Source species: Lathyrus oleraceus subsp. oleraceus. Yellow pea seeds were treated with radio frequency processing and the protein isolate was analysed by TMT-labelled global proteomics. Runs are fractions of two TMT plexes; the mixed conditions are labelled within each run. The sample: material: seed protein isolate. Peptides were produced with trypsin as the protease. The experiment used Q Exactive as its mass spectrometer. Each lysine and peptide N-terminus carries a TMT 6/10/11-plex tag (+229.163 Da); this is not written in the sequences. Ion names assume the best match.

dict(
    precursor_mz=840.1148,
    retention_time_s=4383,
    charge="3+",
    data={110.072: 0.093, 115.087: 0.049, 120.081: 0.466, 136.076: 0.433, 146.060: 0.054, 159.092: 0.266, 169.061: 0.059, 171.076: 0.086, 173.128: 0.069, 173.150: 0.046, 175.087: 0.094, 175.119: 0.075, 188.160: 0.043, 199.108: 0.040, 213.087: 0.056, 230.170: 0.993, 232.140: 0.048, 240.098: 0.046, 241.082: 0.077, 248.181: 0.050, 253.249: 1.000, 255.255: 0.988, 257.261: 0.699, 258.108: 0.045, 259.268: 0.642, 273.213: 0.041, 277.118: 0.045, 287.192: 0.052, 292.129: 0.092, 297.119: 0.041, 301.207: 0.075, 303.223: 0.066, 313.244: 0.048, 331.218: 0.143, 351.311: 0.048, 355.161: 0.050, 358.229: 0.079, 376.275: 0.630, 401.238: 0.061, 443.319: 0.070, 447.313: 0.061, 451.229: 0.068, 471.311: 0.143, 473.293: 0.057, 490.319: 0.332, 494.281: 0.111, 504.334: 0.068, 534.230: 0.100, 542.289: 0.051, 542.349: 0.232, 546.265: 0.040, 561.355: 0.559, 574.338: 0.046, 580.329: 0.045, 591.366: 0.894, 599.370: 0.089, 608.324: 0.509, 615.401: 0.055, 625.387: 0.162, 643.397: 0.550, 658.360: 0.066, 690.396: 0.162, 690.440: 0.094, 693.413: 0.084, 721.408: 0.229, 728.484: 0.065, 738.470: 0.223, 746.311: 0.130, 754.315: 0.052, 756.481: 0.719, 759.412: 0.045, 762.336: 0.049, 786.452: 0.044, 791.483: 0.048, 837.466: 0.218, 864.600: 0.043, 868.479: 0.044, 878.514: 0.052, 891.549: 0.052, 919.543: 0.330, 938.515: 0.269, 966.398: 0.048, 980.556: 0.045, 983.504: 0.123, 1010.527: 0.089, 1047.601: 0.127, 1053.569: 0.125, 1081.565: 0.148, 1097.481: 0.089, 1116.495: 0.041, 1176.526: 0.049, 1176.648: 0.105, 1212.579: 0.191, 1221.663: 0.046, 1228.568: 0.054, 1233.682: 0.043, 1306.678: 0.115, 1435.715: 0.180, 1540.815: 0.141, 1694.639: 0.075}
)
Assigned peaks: 376.275: y1 +K | 504.334: y2 +Q | 561.355: y3 +G | 690.396: y4 +E | 837.466: y5 +F | 938.515: y6 +T | 301.207: b1 +A | 358.229: b2 +G | 471.311: b3 +L | 542.349: b4 +A | 643.397: b5 +T | 756.481: b6 +L | 919.543: b7 +Y | 1047.601: b8 +Q | 1176.648: b9 +E | 1221.663: y9-CH4SO | 625.387: b5-H2O | 738.470: b6-H2O | 273.213: a1 | 443.319: a3 | 615.401: a5 | 728.484: a6 | 891.549: a7 | 120.081: immonium F | 136.076: immonium Y | 230.170: intact tag
Plausible peptides:
- AGLATLYQEGSM(+15.99)LTFEGQK, secure
PTMs: oxidation on M12; Calculated monoisotopic mass: 2517.3191 Da; Mass error: +1.4 ppm; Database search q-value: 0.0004; From protein: Nuclear transport factor 2A (KIW84_071952, A0A9D4VLY8); Protein positions: 23-41; Measured neutral mass: 2517.323 Da; Residues whose order the peaks leave open: G10-L13